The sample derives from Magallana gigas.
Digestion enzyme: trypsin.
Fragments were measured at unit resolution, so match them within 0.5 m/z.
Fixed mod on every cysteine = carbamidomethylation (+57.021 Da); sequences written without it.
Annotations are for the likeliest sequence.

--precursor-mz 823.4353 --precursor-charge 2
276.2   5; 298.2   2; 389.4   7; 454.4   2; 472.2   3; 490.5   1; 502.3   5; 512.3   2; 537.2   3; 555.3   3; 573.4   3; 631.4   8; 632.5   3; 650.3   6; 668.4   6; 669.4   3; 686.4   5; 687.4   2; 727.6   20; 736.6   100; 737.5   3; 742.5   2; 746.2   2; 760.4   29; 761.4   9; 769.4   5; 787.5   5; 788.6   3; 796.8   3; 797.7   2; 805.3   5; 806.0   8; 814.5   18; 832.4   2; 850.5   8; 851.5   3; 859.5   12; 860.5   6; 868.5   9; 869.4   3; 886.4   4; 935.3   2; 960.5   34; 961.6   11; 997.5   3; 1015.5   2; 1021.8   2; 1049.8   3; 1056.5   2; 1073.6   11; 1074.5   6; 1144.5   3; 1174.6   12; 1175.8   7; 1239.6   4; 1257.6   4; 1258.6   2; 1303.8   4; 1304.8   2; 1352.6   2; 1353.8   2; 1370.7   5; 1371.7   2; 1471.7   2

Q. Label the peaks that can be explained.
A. {"y13++": 736.6, "y8": 960.5, "y6": 760.4, "y13-H2O++": 727.6, "precursor-H2O++": 814.5, "y10": 1174.6, "y7": 859.5, "y8 M+1": 961.6, "y9": 1073.6, "y6 M+1": 761.4, "b9-H2O": 868.5, "y5": 631.4, "y10 M+1": 1175.8, "y3": 389.4, "b7-H2O": 668.4, "y7 M+1": 860.5, "y9 M+1": 1074.5, "y2": 276.2, "y4": 502.3, "b7": 686.4, "b13": 1370.7, "b8": 787.5, "b8-H2O": 769.4, "b12": 1257.6, "y11": 1303.8, "b12-H2O": 1239.6, "b9": 886.4, "b5": 472.2, "b6": 573.4, "b11": 1144.5, "b10-H2O": 997.5, "b6-H2O": 555.3, "y5 M+1": 632.5, "y9++": 537.2, "b7-H2O M+1": 669.4, "y11 M+1": 1304.8, "b12 M+1": 1258.6, "b13 M+1": 1371.7, "b14": 1471.7, "b7 M+1": 687.4, "b10": 1015.5}

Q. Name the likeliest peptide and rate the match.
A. SSPAETLTVEEILTR (very strong)